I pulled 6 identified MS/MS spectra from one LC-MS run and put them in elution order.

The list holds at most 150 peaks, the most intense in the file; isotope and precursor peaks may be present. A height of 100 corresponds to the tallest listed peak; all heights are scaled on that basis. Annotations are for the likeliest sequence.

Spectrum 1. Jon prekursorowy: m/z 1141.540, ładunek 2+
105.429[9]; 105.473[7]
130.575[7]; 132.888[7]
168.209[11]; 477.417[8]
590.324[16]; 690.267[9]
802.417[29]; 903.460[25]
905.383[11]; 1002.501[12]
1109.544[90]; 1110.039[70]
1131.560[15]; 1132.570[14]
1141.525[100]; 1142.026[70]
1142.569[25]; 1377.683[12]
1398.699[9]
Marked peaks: 590.324 y5, 802.417 y7 +PD, 903.460 y8 +T, 1131.560 y10 +EV, 1377.683 y12 +FV, 905.383 b9, 1109.544 p-64^2, 1110.039 p-64^2 M+1, 1132.570 y10 M+1
Possible sequences:
1. GSTM[Oxidation]GPDKDFVEVTPDNISTR (fairly confident)
Organism: Saccharomyces cerevisiae

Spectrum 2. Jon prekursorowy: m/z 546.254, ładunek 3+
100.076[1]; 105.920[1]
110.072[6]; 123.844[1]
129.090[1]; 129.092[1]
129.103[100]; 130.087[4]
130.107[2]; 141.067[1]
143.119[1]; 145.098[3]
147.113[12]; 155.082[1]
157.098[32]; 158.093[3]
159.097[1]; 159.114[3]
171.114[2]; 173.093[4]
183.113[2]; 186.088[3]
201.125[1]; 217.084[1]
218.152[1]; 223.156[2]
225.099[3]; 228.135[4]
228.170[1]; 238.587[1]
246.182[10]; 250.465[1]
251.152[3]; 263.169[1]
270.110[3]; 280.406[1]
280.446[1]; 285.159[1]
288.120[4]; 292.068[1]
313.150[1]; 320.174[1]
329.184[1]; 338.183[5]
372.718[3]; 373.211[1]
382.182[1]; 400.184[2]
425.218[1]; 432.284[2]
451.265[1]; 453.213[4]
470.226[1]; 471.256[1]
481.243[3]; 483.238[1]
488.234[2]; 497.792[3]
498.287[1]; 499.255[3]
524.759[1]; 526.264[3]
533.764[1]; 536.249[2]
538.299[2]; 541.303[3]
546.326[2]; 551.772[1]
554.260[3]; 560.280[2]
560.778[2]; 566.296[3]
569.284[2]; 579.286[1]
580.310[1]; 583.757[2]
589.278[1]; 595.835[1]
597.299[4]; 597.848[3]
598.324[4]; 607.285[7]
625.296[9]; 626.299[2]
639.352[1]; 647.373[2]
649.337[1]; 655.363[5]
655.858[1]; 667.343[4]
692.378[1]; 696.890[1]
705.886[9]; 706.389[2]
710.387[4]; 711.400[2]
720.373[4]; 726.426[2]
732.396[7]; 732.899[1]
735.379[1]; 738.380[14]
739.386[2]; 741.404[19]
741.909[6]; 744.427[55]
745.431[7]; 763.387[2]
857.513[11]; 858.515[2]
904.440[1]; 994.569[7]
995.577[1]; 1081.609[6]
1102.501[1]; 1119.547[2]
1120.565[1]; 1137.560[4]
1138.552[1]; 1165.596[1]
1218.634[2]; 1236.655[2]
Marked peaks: 147.113 y1 +K, 218.152 y2 +A, 904.440 y7, 583.757 y9^2 +DM[Oxidation], 186.088 b2 +NA, 285.159 b3 +V, 471.256 b5 +SV, 129.103 y1-18, 130.087 y1-17, 201.125 y2-17, 1102.501 y9-64, 158.093 a2, 110.072 Imm-H, 130.107 y1-18 M+1, 159.097 a2 M+1
Possible sequences:
1. NAVSVDM[Oxidation]SHFEWAK (fairly confident)
Organism: Saccharomyces cerevisiae

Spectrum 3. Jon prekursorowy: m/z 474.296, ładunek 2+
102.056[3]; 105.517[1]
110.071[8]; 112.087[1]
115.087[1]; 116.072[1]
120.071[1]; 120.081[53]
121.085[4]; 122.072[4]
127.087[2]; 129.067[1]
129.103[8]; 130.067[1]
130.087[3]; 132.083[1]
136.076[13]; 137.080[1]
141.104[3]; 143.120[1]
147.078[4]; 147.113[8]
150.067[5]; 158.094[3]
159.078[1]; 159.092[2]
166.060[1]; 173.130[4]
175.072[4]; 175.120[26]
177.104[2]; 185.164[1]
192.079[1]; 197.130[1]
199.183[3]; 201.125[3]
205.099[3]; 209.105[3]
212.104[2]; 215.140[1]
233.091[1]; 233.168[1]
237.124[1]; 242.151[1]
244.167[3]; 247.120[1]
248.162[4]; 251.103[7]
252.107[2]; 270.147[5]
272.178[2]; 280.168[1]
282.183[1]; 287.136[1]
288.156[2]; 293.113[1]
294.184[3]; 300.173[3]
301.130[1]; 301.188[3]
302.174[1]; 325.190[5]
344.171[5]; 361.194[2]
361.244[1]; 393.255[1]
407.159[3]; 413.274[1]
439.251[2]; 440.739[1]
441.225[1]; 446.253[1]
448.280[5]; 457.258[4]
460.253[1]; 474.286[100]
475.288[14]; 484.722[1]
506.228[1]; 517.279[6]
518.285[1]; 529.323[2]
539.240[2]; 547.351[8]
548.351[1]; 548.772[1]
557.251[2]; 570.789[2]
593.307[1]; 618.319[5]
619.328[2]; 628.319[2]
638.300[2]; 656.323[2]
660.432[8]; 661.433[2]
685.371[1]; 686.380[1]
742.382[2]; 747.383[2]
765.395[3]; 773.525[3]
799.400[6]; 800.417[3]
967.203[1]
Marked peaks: 147.113 y1 +K, 248.162 y2 +T, 361.244 y3 +L, 448.280 y4 +S, 547.351 y5 +V, 660.432 y6 +I, 773.525 y7 +L, 175.072 b2 +SS, 288.156 b3 +L, 129.103 y1-18, 130.087 y1-17, 270.147 b3-18, 147.078 a2, 548.351 y5 M+1, 661.433 y6 M+1
Possible sequences:
1. SSLIVSLTK (confident)
Organism: Saccharomyces cerevisiae

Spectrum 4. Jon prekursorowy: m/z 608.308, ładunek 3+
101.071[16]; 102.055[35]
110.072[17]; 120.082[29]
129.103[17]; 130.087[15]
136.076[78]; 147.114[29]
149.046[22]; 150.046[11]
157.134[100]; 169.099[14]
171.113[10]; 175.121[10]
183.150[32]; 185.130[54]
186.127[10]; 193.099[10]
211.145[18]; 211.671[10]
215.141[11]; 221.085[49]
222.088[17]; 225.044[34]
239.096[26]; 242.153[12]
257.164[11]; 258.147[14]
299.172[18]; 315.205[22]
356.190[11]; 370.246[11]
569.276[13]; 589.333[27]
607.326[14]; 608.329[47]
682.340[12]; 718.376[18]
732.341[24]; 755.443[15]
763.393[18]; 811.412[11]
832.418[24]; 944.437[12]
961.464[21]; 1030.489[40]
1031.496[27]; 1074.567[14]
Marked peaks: 147.114 y1 +K, 589.333 y5, 718.376 y6 +E, 832.418 y7 +N, 961.464 y8 +E, 185.130 b2 +LA, 299.172 b3 +N, 129.103 y1-18, 130.087 y1-17, 257.164 y2-18, 258.147 y2-17, 370.246 y3-18, 944.437 y8-17, 569.276 b6-17, 732.341 b7-17, 157.134 a2, 242.153 int. LQ, 101.071 Imm-Q, 102.055 Imm-E, 136.076 Imm-Y
Possible sequences:
1. LANVMGYLENESNLQK (fairly confident)
Organism: Saccharomyces cerevisiae

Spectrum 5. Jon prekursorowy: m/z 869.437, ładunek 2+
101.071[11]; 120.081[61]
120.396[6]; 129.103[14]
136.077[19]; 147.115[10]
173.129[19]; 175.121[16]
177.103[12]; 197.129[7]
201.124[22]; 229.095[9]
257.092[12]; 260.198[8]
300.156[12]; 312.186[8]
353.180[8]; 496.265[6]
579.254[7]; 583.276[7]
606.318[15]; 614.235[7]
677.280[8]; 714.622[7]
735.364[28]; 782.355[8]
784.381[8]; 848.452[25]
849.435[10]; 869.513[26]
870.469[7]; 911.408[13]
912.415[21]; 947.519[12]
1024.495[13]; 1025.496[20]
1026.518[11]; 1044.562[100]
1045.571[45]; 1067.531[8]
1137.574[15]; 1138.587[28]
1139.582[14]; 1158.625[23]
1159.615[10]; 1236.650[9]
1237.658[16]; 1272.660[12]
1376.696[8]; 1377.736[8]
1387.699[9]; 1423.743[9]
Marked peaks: 175.121 y1 +R, 312.186 y2 +H, 606.318 y4 +FF, 735.364 y5 +E, 848.452 y6 +I, 947.519 y7 +V, 1044.562 y8 +P, 1158.625 y9 +N, 1272.660 y10 +N, 677.280 b6-17, 177.103 a2, 197.129 int. PV, 229.095 int. NN, 120.081 Imm-F, 1045.571 y8 M+1
Possible sequences:
1. GFFNNNPVIEFFHR (confident)
Organism: Saccharomyces cerevisiae

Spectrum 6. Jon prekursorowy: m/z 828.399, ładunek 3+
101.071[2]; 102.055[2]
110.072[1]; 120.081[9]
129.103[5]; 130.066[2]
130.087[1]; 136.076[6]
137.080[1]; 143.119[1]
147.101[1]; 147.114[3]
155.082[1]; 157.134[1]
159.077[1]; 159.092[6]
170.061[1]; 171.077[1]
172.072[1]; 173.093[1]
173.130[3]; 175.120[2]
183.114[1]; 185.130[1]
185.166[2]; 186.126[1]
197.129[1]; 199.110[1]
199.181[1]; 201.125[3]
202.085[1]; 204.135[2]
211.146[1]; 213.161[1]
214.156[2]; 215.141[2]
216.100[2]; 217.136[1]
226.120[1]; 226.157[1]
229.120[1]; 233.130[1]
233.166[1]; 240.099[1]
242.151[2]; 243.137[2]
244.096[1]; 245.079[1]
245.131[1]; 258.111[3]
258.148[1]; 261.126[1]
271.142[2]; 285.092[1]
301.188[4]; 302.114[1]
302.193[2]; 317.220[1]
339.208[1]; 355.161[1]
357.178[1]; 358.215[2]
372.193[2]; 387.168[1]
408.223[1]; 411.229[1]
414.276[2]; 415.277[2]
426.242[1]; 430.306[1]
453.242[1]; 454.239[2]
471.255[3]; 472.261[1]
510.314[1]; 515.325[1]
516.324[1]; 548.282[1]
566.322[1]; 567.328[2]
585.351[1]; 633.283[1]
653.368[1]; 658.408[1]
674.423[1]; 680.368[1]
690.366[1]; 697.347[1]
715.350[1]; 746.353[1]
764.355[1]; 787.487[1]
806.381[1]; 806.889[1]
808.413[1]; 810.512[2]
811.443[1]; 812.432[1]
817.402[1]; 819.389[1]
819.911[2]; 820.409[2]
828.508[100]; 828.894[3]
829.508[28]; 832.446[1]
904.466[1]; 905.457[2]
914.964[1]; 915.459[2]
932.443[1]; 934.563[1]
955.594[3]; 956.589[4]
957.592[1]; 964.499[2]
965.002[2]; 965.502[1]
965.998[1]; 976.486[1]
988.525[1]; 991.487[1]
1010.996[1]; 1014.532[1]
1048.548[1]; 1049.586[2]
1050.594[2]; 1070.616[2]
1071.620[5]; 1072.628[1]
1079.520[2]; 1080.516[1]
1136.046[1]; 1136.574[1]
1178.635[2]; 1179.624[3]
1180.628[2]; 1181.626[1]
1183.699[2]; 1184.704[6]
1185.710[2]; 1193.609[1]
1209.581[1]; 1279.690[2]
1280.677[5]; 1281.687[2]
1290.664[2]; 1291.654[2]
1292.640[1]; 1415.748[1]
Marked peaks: 147.114 y1 +K, 633.283 y5, 817.402 y7 +AL, 932.443 y8 +D, 1079.520 y9 +F, 690.366 b5, 905.457 b7 +SQ, 976.486 b8 +A, 129.103 y1-18, 130.087 y1-17, 372.193 y3-18, 101.071 Imm-Q, 102.055 Imm-E, 110.072 Imm-H, 120.081 Imm-F, 136.076 Imm-Y, 137.080 Imm-Y M+1, 1080.516 y9 M+1
Possible sequences:
1. LHYYLSQAADEIFDALENENK (fairly confident)
Organism: Saccharomyces cerevisiae

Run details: Taxonomy: Saccharomyces cerevisiae. Percoll-gradient purified mitochondria from YPGlyA-grown cells, guanidine lysis, acetone precipitation, tryptic digestion; Evosep One with Orbitrap Exploris 480, DDA positive mode; searches include phosphoadenosine (HKSTY) and phosphorylation variable modifications. Sample conditions: material: mitochondria; genotype: wild type; method: Orbitrap Exploris 480, DDA positive mode. The digestion used trypsin. The technique used to fragment the peptides was HCD.